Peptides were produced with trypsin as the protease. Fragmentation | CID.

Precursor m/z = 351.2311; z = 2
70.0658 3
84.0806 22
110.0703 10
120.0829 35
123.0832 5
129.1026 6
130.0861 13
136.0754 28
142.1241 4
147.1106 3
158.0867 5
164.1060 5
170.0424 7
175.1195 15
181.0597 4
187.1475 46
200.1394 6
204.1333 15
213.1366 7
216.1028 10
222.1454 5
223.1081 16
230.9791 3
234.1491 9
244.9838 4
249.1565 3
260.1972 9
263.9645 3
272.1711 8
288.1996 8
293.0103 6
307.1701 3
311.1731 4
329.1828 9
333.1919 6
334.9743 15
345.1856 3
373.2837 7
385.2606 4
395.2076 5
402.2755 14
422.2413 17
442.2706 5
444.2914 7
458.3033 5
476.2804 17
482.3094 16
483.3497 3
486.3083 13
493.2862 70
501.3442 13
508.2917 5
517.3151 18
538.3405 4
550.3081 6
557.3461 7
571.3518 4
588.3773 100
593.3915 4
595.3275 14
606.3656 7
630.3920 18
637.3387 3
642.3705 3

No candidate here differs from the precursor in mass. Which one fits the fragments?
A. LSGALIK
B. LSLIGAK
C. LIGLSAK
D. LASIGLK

A = LSGALIK. Matched b and y ions stand at 7 for A, 3 for B, 2 for C and 4 for D.

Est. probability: 95%
Assignments:
84.0806: imm K-17
129.1026: y1-18
130.0861: y1-17
147.1106: y1
260.1972: y2
311.1731: b4-18
329.1828: b4
373.2837: y3
442.2706: b5
501.3442: y5
571.3518: y6-17
588.3773: y6